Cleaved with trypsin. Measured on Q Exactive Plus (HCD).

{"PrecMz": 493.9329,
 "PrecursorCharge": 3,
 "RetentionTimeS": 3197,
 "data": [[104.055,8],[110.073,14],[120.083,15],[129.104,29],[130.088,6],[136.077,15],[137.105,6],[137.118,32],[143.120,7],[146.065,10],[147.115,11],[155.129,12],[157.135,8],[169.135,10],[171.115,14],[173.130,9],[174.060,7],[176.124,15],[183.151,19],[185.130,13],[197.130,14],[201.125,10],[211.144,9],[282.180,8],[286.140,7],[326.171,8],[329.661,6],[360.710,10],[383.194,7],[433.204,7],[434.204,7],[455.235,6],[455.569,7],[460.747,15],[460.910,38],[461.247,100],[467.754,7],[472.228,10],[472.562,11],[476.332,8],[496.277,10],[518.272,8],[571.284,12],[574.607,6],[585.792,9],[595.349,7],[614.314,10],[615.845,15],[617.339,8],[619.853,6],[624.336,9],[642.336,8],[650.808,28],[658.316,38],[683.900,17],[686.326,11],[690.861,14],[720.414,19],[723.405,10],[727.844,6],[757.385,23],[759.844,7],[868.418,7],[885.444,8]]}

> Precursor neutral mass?
Result 1478.777 Da; calc: (m/z − 1.00728) × 3.

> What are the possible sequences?
VPIDGIQVSGHTEK
Estimated confidence: very high
Also possible: none

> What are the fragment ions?
immonium H (110.073), y1-H2O (129.104), y1-NH3 (130.088), y1 (147.115), a2 (169.135), b2 (197.130), internal IDG (286.140), internal PID (326.171), y6++ (329.661), internal PIDG (383.194), y13+++ (460.910), internal PIDGI (496.277), y5 (571.284), y11++ (585.792), b6 (595.349), internal PIDGIQ (624.336), y12++ (642.336), y6 (658.316), y13++ (690.861), b7 (723.405), y7 (757.385), y8-NH3 (868.418), y8 (885.444)